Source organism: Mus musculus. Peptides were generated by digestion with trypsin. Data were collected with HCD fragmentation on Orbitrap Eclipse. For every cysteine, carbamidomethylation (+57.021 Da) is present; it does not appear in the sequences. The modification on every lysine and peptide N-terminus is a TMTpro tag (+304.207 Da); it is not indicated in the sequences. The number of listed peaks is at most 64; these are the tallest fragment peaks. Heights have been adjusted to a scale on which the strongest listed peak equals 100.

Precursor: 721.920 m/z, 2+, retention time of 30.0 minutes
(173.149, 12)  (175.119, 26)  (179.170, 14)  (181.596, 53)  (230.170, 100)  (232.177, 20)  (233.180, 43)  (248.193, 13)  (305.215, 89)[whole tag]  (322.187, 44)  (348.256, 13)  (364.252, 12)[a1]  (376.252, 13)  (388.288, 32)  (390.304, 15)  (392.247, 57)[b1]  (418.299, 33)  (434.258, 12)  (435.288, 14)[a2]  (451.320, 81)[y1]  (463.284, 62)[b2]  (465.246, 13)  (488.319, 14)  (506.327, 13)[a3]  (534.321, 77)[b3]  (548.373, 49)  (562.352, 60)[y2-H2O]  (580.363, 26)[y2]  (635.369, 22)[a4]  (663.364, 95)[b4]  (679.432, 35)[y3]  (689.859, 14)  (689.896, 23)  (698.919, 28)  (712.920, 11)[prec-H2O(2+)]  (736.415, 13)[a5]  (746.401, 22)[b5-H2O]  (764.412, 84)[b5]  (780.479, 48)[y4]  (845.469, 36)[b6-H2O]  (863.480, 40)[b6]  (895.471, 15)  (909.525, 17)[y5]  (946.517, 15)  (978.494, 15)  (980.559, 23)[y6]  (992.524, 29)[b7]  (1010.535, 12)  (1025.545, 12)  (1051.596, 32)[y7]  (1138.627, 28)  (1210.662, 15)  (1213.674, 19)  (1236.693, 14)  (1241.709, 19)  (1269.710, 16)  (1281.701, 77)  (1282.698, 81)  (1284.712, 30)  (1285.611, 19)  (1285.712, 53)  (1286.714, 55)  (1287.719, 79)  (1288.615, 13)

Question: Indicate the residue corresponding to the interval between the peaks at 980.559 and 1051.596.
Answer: That is a gap of 71.037, so it matches alanine (A) (residue mass 71.037).

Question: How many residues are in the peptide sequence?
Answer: 8 residues in total.

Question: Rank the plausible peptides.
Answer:
- SAAETVT(+27.99)K, 0.90

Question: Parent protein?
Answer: 10 kDa heat shock protein, mitochondrial (Hspe1, Q64433), residues 21 to 28; the same sequence is also encoded elsewhere (other genes: 1).

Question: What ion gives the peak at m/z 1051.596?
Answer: m/z 1051.596 represents y7, namely the last 7 residues (AAETVTK), charge 1+.

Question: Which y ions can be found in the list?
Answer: y1, y2, y3, y4, y5, y6 and y7.

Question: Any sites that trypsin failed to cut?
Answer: Zero missed sites.